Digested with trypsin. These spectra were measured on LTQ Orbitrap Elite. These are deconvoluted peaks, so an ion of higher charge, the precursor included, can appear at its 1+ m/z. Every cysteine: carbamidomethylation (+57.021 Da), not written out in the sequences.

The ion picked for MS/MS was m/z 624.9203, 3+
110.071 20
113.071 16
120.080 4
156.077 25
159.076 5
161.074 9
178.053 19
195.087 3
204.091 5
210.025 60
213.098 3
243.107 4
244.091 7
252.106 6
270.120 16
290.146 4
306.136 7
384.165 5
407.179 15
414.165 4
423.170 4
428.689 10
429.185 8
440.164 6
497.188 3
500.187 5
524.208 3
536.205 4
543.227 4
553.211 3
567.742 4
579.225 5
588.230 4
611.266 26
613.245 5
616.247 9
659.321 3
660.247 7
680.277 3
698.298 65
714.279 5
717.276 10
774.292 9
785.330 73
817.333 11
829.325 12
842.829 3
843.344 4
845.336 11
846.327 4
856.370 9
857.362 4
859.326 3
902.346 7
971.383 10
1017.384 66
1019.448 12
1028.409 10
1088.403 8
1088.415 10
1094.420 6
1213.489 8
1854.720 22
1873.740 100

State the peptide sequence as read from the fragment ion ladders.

The 3+ precursor at m/z 624.9203 corresponds to a neutral mass of 1871.739 Da.

y series, reading in from the C-terminus, initial value water plus a proton (19.018):
y1 156.077: +137.059 = H
y2 213.098: +57.021 = G
y3 270.120: +57.022 = G
y4 407.179: +137.059 = H
y6 611.266: +204.087 = a gap that may be F + G (this step gives no order)
y7 698.298: +87.032 = S
y8 785.330: +87.032 = S
y9 856.370: +71.040 = A
y10 971.383: +115.013 = D
y11 1028.409: +57.026 = G
y? 1213.489: +185.080 = a gap that may be A + N, or G + Q (this step gives no order)
Whole peptide (MH+) minus the last y ion: 659.26 = residues not identified by this step

b ladder, read from the N-terminal end, beginning with a proton (1.007):
b? 440.164: +439.157 = residues not identified by this step
b? 497.188: +57.024 = G
b? 660.247: +163.059 = Y
b? 717.276: +57.029 = G
b? 774.292: +57.016 = G
b? 845.336: +71.044 = A
b? 902.346: +57.010 = G
b? 1017.384: +115.038 = D
b? 1088.415: +71.031 = A

Reading, N- to C-terminus: {439.157}GYGGAGDASS{204.087}HGGH (unresolved stretches are given as masses).

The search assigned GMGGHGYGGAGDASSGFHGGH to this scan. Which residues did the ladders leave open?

439.157: GMGGH, 439.164 by calculation
204.087: GF, 204.090 by calculation
Total: 1871.739 Da calculated, 1871.739 Da from the precursor.

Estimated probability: 99%
Peaks accounted for: 785.330 = y8; 1017.384 = b12; 698.298 = y7; 611.266 = y6; 156.077 = y1; 110.071 = immonium H; 270.120 = y3; 407.179 = y4; 845.336 = b10; 817.333 = a10; 1028.409 = y11; 971.383 = y10; 428.689 = y9++; 1088.415 = b13; 717.276 = b8; 774.292 = b9; 161.074 = a2; 856.370 = y9; 1213.489 = y14; 429.185 = internal SGFH; 902.346 = b11; 306.136 = y6++; 244.091 = internal AGD; 660.247 = b7; 252.106 = y3-H2O; 440.164 = b5; 579.225 = b14-H2O++; 204.091 = y4++; 384.165 = y8-H2O++; 159.076 = internal AS; 500.187 = b12-H2O++; 243.107 = internal GGAG; 423.170 = b10++; 120.080 = immonium F; 414.165 = b10-H2O++; 543.227 = y18+++; 588.230 = b14++; 680.277 = y7-H2O; 859.326 = b20++; 195.087 = y2-H2O; 497.188 = b6; 213.098 = y2